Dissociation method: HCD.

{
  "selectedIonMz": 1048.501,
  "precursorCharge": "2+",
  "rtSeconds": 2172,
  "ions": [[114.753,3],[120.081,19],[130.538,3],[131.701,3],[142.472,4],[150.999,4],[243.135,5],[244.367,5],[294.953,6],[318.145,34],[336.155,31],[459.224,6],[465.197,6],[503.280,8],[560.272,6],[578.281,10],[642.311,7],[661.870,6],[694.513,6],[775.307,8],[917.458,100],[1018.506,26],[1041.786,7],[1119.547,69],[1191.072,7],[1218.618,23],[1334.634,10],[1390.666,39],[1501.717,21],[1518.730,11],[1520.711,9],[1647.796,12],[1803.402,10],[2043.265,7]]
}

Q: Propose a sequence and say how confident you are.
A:
  TSFLEQGDVTTPTSEQVEK (prob. 0.99)

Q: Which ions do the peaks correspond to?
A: 120.081 is immonium F, 243.135 is LE internal, 318.145 is b3-H2O+, 336.155 is b3+, 503.280 is y4+, 560.272 is y10++, 578.281 is b5+, 642.311 is PTSEQV internal, 917.458 is y8+, 1018.506 is y9+, 1119.547 is y10+, 1218.618 is y11+, 1390.666 is y13+, 1501.717 is y14-NH3+, 1518.730 is y14+

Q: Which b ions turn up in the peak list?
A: b3 and b5.